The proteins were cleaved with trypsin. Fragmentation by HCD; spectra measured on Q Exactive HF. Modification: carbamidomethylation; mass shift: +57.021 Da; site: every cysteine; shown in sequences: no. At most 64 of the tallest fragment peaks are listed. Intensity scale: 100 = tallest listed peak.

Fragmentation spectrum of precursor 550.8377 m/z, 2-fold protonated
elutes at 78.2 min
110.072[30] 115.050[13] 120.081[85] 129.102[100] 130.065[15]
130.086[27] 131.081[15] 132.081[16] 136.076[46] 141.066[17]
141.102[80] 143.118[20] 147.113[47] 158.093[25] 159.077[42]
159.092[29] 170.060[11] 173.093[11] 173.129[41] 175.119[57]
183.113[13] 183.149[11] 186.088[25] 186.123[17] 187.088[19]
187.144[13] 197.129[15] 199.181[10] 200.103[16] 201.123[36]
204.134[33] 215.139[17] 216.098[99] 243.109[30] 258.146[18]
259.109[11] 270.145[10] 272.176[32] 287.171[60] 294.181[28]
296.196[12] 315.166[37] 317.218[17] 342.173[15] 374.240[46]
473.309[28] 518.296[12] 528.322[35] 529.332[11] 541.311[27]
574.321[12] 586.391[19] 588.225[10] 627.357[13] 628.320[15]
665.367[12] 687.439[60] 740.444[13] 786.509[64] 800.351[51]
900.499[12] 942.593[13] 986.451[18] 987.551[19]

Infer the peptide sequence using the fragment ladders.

Converting the precursor at m/z 550.8377 (2+) to neutral mass gives 1099.661 Da.

y series from the C-terminal end, starting value H2O + H+ (19.018):
y1 147.113: +128.095 = K
y2 204.134: +57.021 = G
y3 317.218: +113.084 = L/I
y4 374.240: +57.022 = G
y5 473.309: +99.069 = V
y6 586.391: +113.082 = L/I
y7 687.439: +101.048 = T
y8 786.509: +99.070 = V
y(n) 942.593: +156.084 = a gap that fits R, or G + V (order open)
Mass difference, last y ion to MH+: 158.08 = a gap that fits A + S, or G + T (order open)

b series from the N-terminal end, starting value H+ (1.007):
b2 159.077: +158.070 = a gap that fits A + S, or G + T (order open)
b3 216.098: +57.021 = G
b4 315.166: +99.068 = V

Result: [gap 158.070]GVVTLVGLGK, incomplete where a mass is shown. I and L are not distinguished.

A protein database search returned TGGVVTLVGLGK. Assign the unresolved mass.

158.070 Da is TG, whose residues add up to 158.069.
Whole peptide: calculated 1099.660 Da, measured 1099.661.

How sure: 0.99
Peak labels:
* 129.102 = y(1)-H2O
* 216.098 = b(3)
* 786.509 = y(8)
* 287.171 = a(4)
* 687.439 = y(7)
* 147.113 = y(1)
* 374.240 = y(4)
* 159.077 = b(2)
* 315.166 = b(4)
* 204.134 = y(2)
* 473.309 = y(5)
* 130.086 = y(1)-NH3
* 586.391 = y(6)
* 141.066 = b(2)-H2O
* 317.218 = y(3)
* 186.123 = y(2)-H2O
* 131.081 = a(2)
* 942.593 = y(10)